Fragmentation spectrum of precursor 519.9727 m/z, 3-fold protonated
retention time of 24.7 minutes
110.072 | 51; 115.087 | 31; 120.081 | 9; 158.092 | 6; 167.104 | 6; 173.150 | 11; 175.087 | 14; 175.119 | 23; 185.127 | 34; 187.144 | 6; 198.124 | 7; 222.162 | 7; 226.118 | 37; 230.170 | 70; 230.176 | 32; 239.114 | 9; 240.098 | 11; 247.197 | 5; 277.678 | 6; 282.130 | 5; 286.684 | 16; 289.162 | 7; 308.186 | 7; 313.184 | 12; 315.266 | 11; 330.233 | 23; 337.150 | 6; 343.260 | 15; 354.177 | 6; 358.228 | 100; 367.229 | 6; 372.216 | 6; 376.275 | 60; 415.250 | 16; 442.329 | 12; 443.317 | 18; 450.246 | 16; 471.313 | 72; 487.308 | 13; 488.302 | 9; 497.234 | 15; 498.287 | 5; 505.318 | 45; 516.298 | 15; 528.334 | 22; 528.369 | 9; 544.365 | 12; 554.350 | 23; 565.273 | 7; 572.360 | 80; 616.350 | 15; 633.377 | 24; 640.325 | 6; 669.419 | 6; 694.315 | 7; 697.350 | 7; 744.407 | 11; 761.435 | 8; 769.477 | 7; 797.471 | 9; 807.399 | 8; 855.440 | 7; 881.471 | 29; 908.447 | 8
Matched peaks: 358.23 = b1, 572.36 = b3, 471.31 = b2, 230.17 = cleaved tag, 376.28 = y1, 505.32 = y2, 226.12 = internal PQ, 633.38 = y3, 330.23 = a1, 554.35 = b3-H2O, 443.32 = a2, 616.35 = y3-NH3, 487.31 = y2-H2O, 544.37 = a3, 744.41 = y4-NH3, 797.47 = b5, 761.44 = y4, 769.48 = a5, 308.19 = y3-H2O++, 198.12 = internal PQ-CO, 372.22 = y4-H2O++, 354.18 = internal PQQ, 669.42 = b4
Interpretation: [+229.1629]-QITPQQQEK[+229.1629]
Est. probability: 99%
Runners-up: n/a
Modifications: a TMT 6/10/11-plex tag on the N-terminus and a TMT 6/10/11-plex tag on K9
Monoisotopic mass: 1556.8928 Da
Error: +2.2 ppm
Bonds covered: 8 of 8
From protein: DNA-dependent protein kinase catalytic subunit (PRKDC, P78527)
Position in protein: 1043-1051
Stretches of unproven order: none
Apparently also in the isolation window: [+229.1629]-GQTHTLEDFQR, 3+, precursor 520.94. Ions: 175.12 = y1, 415.25 = b2, 450.25 = y3, 516.30 = b3, 565.27 = y4, 694.32 = y5, 807.40 = y6, 908.45 = y7

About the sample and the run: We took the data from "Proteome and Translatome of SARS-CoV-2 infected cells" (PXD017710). Species: Homo sapiens. Conditions of this sample: run type: fraction series; material: cells; fraction: 3. Enzymatic digestion was performed using trypsin. The spectra come from Q Exactive HF, and fragmentation was by HCD.